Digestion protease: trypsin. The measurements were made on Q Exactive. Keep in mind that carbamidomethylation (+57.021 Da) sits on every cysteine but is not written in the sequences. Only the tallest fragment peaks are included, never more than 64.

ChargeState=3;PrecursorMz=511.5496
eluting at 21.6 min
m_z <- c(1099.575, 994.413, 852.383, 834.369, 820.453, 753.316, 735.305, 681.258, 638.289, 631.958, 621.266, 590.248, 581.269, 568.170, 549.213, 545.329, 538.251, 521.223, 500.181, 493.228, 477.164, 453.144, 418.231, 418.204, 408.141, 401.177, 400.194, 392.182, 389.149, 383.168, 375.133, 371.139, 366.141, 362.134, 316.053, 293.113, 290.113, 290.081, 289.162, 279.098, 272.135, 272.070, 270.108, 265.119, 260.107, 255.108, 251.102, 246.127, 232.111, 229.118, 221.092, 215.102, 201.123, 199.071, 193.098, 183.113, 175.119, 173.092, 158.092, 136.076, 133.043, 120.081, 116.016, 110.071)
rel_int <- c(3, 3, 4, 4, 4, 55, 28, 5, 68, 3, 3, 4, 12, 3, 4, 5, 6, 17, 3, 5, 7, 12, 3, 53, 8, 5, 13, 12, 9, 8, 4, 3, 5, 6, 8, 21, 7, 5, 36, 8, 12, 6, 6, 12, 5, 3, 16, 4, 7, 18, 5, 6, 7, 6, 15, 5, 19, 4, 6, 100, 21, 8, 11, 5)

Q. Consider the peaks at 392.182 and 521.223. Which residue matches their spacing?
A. Spacing 129.041 -> glutamate (E), residue mass 129.043.

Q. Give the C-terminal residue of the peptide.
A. Arginine [R].

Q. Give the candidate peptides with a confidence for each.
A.
1. LDYECVDGYENR [0.99]

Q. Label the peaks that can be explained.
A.
ion	m/z
y1	175.119
y2	289.162
y3	418.204
y4	581.269
y5	638.289
y6	753.316
y7	852.383
b2	229.118
b3	392.182
b4	521.223
b5	681.258
y1-NH3	158.092
y2-NH3	272.135
y3-H2O	400.194
y3-NH3	401.177
y5-NH3	621.266
y6-H2O	735.305
y7-H2O	834.369
y8-H2O	994.413
a2	201.123
a4	493.228
internal GY-CO	193.098
internal VD	215.102
internal GY	221.092
internal CV-CO	232.111
internal DY-CO	251.102
internal CV	260.107
internal YE-CO	265.119
internal EC-H2O	272.070
internal DY	279.098
internal EC	290.081
internal YE	293.113
internal ECV-H2O	371.139
internal CVD	375.133
internal ECV	389.149
internal DYE	408.141
internal YEC	453.144
internal DYEC	568.170
C(cam) immonium	133.043
Y immonium	136.076